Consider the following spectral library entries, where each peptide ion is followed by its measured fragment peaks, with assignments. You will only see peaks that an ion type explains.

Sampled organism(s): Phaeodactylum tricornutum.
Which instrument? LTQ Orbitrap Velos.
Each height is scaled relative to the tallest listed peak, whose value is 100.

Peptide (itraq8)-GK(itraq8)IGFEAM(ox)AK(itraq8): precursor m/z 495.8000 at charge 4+
102.05 6 immonium E
219.08 7 int(AM(ox))
277.12 6 int(FE)
303.20 14 y3-CH4SO²⁺
305.21 9 cleaved tag
334.14 6 int(GFE)
335.20 10 y3²⁺
397.77 34 b2²⁺
451.32 57 y1
454.31 36 b3²⁺
479.80 72 precursor-CH4SO⁴⁺
480.05 62 precursor-CH4SO⁴⁺ 13C
482.82 66 b4²⁺
522.35 76 y2
556.35 38 b5²⁺
605.39 10 y3-CH4SO
620.88 100 b6²⁺
647.39 9 b7-H2O²⁺
656.39 80 b7²⁺
669.39 15 y3
729.91 16 b8²⁺
740.42 7 y4
Confidence: near certain